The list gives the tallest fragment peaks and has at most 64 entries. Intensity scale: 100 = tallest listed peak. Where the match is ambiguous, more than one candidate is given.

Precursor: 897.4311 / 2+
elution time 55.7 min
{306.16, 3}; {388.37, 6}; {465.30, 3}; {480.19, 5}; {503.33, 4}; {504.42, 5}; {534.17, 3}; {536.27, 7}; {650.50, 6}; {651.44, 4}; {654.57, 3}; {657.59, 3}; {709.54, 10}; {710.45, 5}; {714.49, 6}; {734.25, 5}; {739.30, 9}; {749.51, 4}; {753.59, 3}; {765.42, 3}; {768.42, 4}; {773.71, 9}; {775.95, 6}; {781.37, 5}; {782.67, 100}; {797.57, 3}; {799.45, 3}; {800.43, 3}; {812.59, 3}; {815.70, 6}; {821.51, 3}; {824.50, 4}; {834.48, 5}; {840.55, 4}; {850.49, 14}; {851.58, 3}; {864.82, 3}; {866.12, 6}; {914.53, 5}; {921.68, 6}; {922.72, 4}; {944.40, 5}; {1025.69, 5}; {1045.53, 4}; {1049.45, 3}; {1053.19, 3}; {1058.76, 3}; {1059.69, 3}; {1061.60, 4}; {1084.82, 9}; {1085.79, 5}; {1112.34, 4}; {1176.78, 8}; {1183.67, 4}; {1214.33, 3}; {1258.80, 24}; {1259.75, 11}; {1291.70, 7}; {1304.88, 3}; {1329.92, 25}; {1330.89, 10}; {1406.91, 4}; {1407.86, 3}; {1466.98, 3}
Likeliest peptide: DDPHAC[+71.0371]YATVFDKLK - fairly high
Chemical formula: C80H120N20O25S
Calculated monoisotopic mass: 1792.8454 Da
Share of listed intensity explained: 60%
Backbone bonds with an ion: 11 of 14
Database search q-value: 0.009
Protein match: Albumin (ALB, A0AC11AW34)
Protein positions: 387-401
Species: Ovis aries
Order not shown by the fragments: K13-K15
Peak annotations:
mz,ion
388.37,y3+
465.30,b4+
503.33,y4+
536.27,b5+
650.50,y5+
749.51,y6+
773.71,y13-H2O++
782.67,y13++
850.49,y7+
851.58,y7+ M+1
921.68,y8+
922.72,y8+ M+1
944.40,b8+
1045.53,b9+
1084.82,y9+
1085.79,y9+ M+1
1258.80,y10+
1259.75,y10+ M+1
1291.70,b11+
1329.92,y11+
1330.89,y11+ M+1
1466.98,y12+

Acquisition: The specimen is from Ovis aries. Experimental condition: strain: Ile-de-France; material: granulosa cells from preovulatory follicles; fraction: gel band 3. enzyme=trypsin. Instrument | LTQ Orbitrap Velos. Low-resolution MS/MS; allow 0.5 m/z on fragment masses.